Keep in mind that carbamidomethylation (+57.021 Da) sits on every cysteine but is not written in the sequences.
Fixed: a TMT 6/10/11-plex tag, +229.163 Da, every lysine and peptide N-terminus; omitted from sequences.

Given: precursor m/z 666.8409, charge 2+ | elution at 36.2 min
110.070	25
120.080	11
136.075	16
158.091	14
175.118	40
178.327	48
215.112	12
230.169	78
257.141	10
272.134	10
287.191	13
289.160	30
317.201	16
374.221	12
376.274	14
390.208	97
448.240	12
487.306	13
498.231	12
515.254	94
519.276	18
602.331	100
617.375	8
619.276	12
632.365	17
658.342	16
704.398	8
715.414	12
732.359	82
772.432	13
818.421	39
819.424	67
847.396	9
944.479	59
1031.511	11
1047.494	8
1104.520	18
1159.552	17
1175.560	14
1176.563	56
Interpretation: SMALADPENR (prob. 0.99)
Modifications: only the fixed ones
Molecular formula: C52[13C]4H94N15[15N]O19S
Theoretical neutral mass: 1331.6706 Da
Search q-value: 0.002
Source protein: Beta-1-syntrophin (SNTB1, Q13884)
Position in protein: 254-263
Species: Homo sapiens
Ion assignments: y4 515.254, intact tag 230.169, y1 175.118, b6 818.421, y2 289.160, b3 519.276, b4 632.365, b1 317.201, y1-NH3 158.091, y4-NH3 498.231, b2 448.240, y2-NH3 272.134

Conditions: The specimen is from Homo sapiens. Experimental condition: material: cultured cells. The peptides result from digestion with trypsin. The instrument was Orbitrap Fusion Lumos, and the fragmentation method was HCD.